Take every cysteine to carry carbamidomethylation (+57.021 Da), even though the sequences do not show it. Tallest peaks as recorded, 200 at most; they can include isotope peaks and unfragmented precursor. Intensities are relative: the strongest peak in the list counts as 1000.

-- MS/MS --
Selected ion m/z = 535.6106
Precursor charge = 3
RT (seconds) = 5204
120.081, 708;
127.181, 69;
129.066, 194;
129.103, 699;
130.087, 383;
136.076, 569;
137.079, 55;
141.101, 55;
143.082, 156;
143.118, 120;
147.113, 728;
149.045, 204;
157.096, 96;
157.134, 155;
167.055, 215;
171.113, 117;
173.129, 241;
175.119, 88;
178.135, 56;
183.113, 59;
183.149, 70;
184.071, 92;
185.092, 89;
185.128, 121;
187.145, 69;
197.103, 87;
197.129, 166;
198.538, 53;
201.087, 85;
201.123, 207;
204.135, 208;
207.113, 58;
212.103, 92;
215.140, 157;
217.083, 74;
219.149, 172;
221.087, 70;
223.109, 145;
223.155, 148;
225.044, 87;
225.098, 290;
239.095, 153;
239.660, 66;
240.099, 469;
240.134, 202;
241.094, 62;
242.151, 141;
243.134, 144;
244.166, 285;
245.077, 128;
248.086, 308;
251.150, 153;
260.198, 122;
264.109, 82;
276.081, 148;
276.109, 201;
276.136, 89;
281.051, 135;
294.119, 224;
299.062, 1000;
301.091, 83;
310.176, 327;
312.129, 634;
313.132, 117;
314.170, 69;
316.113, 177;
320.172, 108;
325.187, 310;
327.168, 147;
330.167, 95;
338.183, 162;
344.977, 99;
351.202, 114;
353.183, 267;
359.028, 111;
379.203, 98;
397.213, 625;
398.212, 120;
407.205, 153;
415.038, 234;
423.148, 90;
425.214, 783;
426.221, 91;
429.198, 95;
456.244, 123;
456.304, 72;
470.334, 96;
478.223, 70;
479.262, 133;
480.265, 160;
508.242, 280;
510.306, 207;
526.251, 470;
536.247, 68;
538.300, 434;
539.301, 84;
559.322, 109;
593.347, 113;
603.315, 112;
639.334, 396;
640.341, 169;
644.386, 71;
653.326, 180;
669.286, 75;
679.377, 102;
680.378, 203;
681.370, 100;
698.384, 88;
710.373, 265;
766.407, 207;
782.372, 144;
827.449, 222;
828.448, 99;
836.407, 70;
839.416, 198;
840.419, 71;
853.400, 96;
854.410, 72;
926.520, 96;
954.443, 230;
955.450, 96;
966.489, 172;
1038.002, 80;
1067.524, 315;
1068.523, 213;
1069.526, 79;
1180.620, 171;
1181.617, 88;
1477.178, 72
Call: ISSHIIDEALESYK (high, 99%)
Modifications: none
Molecular formula: C71H113N17O25
Precursor error: +0.4 ppm
Matched intensity: 46%
Bonds covered: 11 of 13
Observed mass: 1603.810 Da
Residues the ladder does not order: I1-S2, S3-H4
Identified fragments:
m/z 129.103: y1-H2O
m/z 130.087: y1-NH3
m/z 136.076: imm(Y)
m/z 137.079: imm(Y) isotope
m/z 147.113: y1
m/z 173.129: a2
m/z 183.113: b2-H2O
m/z 201.123: b2
m/z 294.119: int SSH-H2O
m/z 310.176: y2
m/z 312.129: int SSH
m/z 313.132: int SSH isotope
m/z 314.170: int EAL
m/z 316.113: int DEA
m/z 320.172: y5++
m/z 330.167: int LES
m/z 338.183: int SHI
m/z 379.203: y3-H2O
m/z 397.213: y3
m/z 407.205: b4-H2O
m/z 425.214: b4
m/z 426.221: b4 isotope
m/z 429.198: int IDEA
m/z 479.262: int HIID
m/z 508.242: y4-H2O
m/z 510.306: a5
m/z 526.251: y4
m/z 538.300: b5
m/z 539.301: b5 isotope
m/z 639.334: y5
m/z 640.341: y5 isotope
m/z 710.373: y6
m/z 766.407: b7
m/z 839.416: y7
m/z 840.419: y7 isotope
m/z 954.443: y8
m/z 955.450: y8 isotope
m/z 966.489: b9
m/z 1067.524: y9
m/z 1068.523: y9 isotope
m/z 1069.526: y9 2nd isotope
m/z 1180.620: y10
m/z 1181.617: y10 isotope

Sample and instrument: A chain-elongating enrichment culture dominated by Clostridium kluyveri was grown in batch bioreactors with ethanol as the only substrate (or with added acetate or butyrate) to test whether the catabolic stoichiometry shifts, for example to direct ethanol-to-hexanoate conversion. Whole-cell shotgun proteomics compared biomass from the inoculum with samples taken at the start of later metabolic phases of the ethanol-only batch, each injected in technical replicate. Experimental condition: organism: Clostridium kluyveri-dominated enrichment culture; material: cell pellet; medium: mineral medium. The peptides come from proteins digested with trypsin. MS2 spectra: HCD, acquired on Q Exactive.